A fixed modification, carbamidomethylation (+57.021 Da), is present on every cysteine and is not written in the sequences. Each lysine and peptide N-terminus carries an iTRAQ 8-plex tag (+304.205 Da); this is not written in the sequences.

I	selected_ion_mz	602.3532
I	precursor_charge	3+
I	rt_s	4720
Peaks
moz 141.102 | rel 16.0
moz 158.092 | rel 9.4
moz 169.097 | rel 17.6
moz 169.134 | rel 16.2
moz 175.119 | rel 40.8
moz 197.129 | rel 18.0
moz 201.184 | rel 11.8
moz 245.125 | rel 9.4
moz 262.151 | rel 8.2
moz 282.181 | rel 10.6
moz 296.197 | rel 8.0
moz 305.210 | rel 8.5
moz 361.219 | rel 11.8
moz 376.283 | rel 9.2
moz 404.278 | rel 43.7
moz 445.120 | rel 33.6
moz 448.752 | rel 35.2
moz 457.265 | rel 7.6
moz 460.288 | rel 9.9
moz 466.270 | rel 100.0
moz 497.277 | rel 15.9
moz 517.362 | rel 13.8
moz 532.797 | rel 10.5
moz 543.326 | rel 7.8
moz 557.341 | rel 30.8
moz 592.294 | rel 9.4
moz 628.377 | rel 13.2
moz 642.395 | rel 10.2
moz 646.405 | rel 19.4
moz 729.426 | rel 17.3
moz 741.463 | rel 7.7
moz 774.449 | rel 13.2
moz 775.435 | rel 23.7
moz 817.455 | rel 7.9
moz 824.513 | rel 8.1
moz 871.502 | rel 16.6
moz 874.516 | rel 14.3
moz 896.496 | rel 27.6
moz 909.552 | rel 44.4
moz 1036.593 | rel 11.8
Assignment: VLELDPALAPVVSR plus a sodium ion in place of a proton (+21.982 Da), site not determined (confidence 0.90)
Measured neutral mass: 1804.038 Da
Labelled peaks:
175.119	y1
262.151	y2
361.219	y3
460.288	y4
557.341	y5
628.377	y6
741.463	y7
909.552	y9
404.278	b1
517.362	b2
896.496	b5
158.092	y1-NH3
245.125	y2-NH3
376.283	a1
282.181	PAL internal
296.197	PVV internal
305.210	whole tag

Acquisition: The sample under study is from Rattus rattus. Experimental condition: material: INS-1E insulinoma cells; strain: INS-1E. The peptides result from digestion with trypsin. The instrument was LTQ Orbitrap Velos, and the fragmentation method was HCD.